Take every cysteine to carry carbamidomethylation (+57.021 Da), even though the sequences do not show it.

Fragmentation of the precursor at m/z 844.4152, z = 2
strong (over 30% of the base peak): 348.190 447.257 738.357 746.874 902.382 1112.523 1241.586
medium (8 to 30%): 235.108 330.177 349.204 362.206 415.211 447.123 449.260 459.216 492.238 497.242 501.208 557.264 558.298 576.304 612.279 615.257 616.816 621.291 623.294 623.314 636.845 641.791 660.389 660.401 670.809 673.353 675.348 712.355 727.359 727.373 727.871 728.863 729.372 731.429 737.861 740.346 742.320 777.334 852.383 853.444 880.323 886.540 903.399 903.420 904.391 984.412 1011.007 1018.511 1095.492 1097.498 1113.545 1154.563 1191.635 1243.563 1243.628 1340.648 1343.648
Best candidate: SFLVEPISCHAWNK
Assignment confidence: 99%
Competing matches: none
Theoretical neutral mass: 1686.8188 Da | Error: -1.8 ppm | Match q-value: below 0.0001 | Species: Homo sapiens | Measured neutral mass: 1686.816 Da | Residues the ladder does not order: S1-F2, S8-A11, W12-K14
Fragment annotation: y7 (902.382), y9 (1112.523), y11 (1340.648), y11^2+ (670.809), y12^2+ (727.373), b2 (235.108), b3 (348.190), b4 (447.257), b5 (576.304), b6 (673.353), b11 (1241.586), b11^2+ (621.291), y9-NH3 (1095.492), y10-H2O^2+ (612.279), b3-H2O (330.177), b5-H2O (558.298), y12^2+ iso1 (727.871)

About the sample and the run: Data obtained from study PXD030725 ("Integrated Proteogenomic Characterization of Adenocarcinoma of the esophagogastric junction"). Origin (species): Homo sapiens. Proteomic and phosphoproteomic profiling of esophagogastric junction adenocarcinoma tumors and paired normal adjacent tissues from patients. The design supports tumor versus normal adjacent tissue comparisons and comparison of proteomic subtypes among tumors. The protein sample was treated with trypsin for digestion. Which instrument? autoflex.